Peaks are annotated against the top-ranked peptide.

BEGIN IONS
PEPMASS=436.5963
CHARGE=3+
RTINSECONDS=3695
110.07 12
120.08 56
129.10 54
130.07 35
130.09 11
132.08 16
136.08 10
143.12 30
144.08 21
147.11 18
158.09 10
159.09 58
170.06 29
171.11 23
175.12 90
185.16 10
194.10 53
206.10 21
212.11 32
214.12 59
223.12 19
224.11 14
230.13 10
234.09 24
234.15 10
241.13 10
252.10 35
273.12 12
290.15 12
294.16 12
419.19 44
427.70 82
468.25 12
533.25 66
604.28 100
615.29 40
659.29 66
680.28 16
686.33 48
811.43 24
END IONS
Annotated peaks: 147.11 (y1); 234.15 (y2); 468.25 (y4); 811.43 (y7); 171.11 (b2); 129.10 (y1-H2O); 130.09 (y1-NH3); 143.12 (a2); 120.08 (imm(F))
Peptide: VAVKVPVFSFSK
Reliability: 90%
Lower-ranked matches: nothing close
Precursor mass error: +1.7 ppm
Bond coverage: 5 of 11
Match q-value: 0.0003
Neutral mass: 1306.767 Da
Order not shown by the fragments: V1-A2, V3-V5, P6-F8, S9-F10

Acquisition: Protease used: trypsin. Note that the data were acquired on Orbitrap Exploris 480 with HCD fragmentation.